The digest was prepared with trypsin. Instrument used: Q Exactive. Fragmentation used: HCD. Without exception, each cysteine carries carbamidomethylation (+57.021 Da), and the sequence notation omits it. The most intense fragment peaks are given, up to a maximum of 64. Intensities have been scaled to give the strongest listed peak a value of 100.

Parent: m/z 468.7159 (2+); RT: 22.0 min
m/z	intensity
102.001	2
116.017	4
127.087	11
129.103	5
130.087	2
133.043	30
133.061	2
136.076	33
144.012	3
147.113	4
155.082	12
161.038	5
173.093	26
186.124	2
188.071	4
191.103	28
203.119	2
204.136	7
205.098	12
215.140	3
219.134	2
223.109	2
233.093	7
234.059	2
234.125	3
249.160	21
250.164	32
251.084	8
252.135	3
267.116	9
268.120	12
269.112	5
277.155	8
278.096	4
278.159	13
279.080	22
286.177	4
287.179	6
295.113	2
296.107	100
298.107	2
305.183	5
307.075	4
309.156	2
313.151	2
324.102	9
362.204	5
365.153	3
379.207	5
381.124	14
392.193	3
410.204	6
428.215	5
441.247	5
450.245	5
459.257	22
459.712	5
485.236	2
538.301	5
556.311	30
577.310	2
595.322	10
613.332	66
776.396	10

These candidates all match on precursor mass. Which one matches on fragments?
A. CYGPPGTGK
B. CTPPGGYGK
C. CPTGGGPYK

The answer is CYGPPGTGK, option A. Matched b and y ions per candidate: 10 for A, 3 for B and 2 for C.

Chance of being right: 99%
Peak annotations:
internal GP-28 127.087
y1-18 129.103
y1-17 130.087
a1 133.043
immonium Y 136.076
y1 147.113
internal GP 155.082
y4-17^2+ 173.093
y2-18 186.124
y2 204.136
internal GPP 252.135
a2 296.107
y3 305.183
internal GPPG 309.156
internal PGTG 313.151
b2 324.102
y4 362.204
b3 381.124
internal PPGTG 410.204
y5-18 441.247
y5 459.257
prec-18^2+ 459.712
y6-18 538.301
y6 556.311
y7-18 595.322
y7 613.332
y8 776.396